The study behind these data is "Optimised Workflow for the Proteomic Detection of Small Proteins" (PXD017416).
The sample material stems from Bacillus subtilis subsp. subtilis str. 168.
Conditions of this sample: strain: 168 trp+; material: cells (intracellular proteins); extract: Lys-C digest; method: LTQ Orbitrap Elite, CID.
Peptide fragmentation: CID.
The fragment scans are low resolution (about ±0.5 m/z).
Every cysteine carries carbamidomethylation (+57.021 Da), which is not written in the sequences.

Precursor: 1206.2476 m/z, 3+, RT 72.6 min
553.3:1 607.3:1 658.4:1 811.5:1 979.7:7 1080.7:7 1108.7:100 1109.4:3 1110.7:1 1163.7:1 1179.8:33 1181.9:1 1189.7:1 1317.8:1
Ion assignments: no ion series assigned
Putative peptide: [Delta:H(2)C(2)]-M[Oxidation]SDLLQDVNQQLDQTANTLESTDQDIANQIRG
Estimated probability: 0.25
Precursor neutral mass: 3615.721 Da